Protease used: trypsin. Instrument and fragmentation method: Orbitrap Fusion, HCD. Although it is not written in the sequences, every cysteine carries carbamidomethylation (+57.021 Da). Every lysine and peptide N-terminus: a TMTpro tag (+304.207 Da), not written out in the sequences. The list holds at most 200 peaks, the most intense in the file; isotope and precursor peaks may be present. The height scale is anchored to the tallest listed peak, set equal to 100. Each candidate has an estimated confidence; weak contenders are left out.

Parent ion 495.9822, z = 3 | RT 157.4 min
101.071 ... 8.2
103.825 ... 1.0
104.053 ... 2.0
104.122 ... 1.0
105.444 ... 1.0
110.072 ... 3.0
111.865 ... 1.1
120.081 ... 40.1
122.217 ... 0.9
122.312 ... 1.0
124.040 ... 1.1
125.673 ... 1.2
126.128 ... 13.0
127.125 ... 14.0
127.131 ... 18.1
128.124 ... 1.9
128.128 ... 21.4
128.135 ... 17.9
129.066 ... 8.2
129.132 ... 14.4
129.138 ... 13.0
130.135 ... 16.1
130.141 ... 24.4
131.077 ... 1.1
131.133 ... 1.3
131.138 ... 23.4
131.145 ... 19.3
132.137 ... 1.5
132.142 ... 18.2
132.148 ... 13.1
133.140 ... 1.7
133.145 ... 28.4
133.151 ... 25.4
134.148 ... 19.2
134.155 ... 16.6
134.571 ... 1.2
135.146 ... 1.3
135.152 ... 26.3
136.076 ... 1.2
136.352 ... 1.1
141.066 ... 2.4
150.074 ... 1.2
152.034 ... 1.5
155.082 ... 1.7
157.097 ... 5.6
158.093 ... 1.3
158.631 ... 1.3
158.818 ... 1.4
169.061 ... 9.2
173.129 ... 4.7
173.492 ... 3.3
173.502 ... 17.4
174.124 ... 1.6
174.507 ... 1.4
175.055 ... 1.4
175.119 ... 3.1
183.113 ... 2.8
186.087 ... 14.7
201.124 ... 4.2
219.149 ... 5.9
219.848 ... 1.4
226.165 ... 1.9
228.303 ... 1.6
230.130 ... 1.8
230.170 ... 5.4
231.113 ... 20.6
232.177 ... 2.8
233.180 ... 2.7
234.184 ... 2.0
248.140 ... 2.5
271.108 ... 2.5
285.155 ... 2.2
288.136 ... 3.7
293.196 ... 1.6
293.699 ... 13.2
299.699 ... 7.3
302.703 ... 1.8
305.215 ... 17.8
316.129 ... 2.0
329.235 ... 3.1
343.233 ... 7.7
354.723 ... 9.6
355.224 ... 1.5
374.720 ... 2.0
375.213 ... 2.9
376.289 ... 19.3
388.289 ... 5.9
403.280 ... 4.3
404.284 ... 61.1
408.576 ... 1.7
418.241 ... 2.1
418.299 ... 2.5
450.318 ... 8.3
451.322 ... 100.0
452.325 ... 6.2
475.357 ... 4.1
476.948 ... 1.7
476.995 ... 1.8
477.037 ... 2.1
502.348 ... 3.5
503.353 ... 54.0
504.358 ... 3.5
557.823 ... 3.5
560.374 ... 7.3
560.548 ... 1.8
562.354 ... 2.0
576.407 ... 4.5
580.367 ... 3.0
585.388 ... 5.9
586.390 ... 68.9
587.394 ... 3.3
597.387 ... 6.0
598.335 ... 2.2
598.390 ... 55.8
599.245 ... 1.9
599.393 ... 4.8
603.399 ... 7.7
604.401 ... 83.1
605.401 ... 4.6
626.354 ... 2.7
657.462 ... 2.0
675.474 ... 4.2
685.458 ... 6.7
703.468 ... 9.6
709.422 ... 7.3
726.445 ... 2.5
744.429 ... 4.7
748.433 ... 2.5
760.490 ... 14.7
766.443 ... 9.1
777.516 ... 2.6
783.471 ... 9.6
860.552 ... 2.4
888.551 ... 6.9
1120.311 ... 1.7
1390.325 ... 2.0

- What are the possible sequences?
  VVTVGQFK
Confidence in the match: near certain

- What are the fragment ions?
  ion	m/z
Q immonium	101.07
F immonium	120.08
reporter ion	126.13
reporter ion	127.13
reporter ion	127.13
reporter ion	128.12
reporter ion	128.13
reporter ion	128.14
reporter ion	129.13
reporter ion	129.14
reporter ion	130.14
reporter ion	130.14
reporter ion	131.13
reporter ion	131.14
reporter ion	131.15
reporter ion	132.14
reporter ion	132.14
reporter ion	132.15
reporter ion	133.14
reporter ion	133.15
reporter ion	133.15
reporter ion	134.15
reporter ion	134.16
reporter ion	135.15
reporter ion	135.15
internal-VG	157.10
internal-GQ-28	158.09
internal-VT-28	173.13
internal-VT-18	183.11
internal-GQ	186.09
internal-VT	201.12
y1^2+	226.17
internal-VGQ	285.16
y2^2+	299.70
tag ion	305.22
a1	376.29
b1	404.28
y1	451.32
y1 M+1	452.33
a2	475.36
b2	503.35
b2 M+1	504.36
a3	576.41
b3-18	586.39
b3-18 M+1	587.39
y2	598.39
y2 M+1	599.39
b3	604.40
b3 M+1	605.40
a4	675.47
b4-18	685.46
b4	703.47
y3-17	709.42
y3	726.45
b5	760.49
y4-17	766.44
y4	783.47
a6	860.55
b6	888.55

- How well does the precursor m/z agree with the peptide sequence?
  Since the calculated m/z is 495.9810, the error works out to +2.4 ppm.

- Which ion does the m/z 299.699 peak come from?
  The ion y2^2+ gives the peak at m/z 299.699; it corresponds to the last 2 residues (FK), charge 2+.

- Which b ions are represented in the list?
  b1, b2, b3, b4, b5 and b6.

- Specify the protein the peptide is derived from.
  Vacuolar protein sorting-associated protein 29 (Vps29, Q9QZ88), residues 74 to 81.